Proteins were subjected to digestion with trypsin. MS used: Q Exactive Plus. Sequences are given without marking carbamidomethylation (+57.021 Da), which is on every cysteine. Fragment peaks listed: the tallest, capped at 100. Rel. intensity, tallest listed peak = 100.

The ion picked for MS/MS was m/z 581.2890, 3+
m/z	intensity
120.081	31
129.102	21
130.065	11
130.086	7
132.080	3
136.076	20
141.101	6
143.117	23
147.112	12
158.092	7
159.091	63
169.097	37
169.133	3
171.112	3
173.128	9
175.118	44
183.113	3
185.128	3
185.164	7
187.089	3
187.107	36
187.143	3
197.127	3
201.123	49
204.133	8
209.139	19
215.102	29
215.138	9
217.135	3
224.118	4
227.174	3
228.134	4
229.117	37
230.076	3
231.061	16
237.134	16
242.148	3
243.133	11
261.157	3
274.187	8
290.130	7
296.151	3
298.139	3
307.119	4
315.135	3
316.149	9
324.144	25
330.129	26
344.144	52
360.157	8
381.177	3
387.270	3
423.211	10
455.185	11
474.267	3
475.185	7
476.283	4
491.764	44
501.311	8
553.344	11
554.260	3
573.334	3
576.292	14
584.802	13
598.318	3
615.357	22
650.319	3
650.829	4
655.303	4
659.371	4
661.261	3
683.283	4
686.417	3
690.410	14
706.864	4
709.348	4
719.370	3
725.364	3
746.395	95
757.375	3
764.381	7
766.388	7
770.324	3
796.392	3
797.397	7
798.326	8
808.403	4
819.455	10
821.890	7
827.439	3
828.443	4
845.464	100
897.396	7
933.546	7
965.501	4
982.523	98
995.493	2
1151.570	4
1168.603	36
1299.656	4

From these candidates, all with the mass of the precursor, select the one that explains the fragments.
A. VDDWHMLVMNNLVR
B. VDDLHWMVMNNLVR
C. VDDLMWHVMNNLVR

Answer: C (VDDLMWHVMNNLVR). Matching b and y ions: 13 for A, 15 for B and 19 for C.

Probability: 0.99
Fragment matches:
y7 845.464
y8 982.523
y6 746.395
imm W 159.091
DDL internal 344.144
DL-CO internal 201.123
y1 175.118
y8++ 491.764
DL internal 229.117
a2 187.107
y9 1168.603
b2 215.102
b3 330.129
WH internal 324.144
y5 615.357
HV-CO internal 209.139
DD internal 231.061
HV internal 237.134
y9-NH3++ 576.292
y9++ 584.802
MWH internal 455.185
WHV internal 423.211
y4 501.311
y2 274.187
DLM internal 360.157
y13++ 821.890
y1-NH3 158.092
b7 897.396
y12++ 764.381
DDLM internal 475.185
y11++ 706.864
y10 1299.656
y7-NH3 828.443
y8-NH3 965.501
y9-NH3 1151.570
NL internal 228.134
WH-CO internal 296.151
y10++ 650.319
y3 387.270